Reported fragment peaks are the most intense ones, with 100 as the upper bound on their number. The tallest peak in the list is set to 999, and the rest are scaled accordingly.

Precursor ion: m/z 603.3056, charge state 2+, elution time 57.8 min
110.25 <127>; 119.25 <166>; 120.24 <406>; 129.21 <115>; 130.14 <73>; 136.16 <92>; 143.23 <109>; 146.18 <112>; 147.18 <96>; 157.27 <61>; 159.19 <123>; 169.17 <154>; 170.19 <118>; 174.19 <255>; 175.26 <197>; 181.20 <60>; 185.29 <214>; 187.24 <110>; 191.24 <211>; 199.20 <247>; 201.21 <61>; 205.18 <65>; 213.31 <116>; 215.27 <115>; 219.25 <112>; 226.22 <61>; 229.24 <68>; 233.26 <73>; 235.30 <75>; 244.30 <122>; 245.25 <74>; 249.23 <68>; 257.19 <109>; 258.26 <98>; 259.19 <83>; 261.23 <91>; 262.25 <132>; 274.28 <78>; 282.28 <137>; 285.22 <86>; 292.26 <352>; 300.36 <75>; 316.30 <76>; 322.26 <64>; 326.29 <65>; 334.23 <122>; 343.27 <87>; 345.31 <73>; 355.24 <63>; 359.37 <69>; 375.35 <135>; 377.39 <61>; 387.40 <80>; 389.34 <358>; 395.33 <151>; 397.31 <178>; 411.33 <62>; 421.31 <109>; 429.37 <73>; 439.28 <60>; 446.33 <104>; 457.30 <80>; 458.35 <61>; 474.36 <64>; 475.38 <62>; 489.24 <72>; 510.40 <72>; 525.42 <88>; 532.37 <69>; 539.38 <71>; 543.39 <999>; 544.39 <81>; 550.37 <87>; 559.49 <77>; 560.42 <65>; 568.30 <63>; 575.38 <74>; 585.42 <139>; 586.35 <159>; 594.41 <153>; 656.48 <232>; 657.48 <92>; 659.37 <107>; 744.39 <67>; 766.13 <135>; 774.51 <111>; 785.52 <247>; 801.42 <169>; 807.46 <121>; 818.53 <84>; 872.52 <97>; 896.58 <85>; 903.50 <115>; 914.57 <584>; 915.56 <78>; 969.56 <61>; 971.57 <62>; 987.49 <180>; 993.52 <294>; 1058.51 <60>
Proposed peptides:
- TW[Trp->Kynurenin]EEIPALDK - 0.90
PTMs: oxidation to kynurenine on W2
Formula: C54H84N12O19
Theoretical neutral mass: 1204.5976 Da
Mass error: -0.8 ppm
Explained intensity: 31%
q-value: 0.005
Residues whose order the peaks leave open: T1-W2
Fragment matches: 129.21 is y(1)-H2O | 147.18 is y(1) | 262.25 is y(2) | 274.28 is b(2)-H2O | 292.26 is b(2) | 375.35 is y(3) | 421.31 is b(3) | 429.37 is y(4)-NH3 | 446.33 is y(4) | 525.42 is y(5)-H2O | 532.37 is b(4)-H2O | 543.39 is y(5) | 544.39 is y(5) 13C | 550.37 is b(4) | 594.41 is prec-H2O^2+ | 656.48 is y(6) | 657.48 is y(6) 13C | 785.52 is y(7) | 896.58 is y(8)-H2O | 914.57 is y(8) | 915.56 is y(8) 13C

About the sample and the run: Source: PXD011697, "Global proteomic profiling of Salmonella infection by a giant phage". The study asks whether mass spectrometry can characterise the proteome of the giant Salmonella phage SPN3US during liquid infection of Salmonella Typhimurium. Cultures were infected with phage or mock-infected with buffer and sampled at several time points after infection. Whole-cell proteins were separated by SDS-PAGE and each lane was cut into slices for LC-MS/MS. Experimental condition: organism: Salmonella enterica serovar Typhimurium; material: cells; medium: M9CA medium with glucose. For digestion, trypsin was used. The mass spectrometer was Orbitrap Fusion Lumos. The fragment scans are low resolution (about ±0.5 m/z).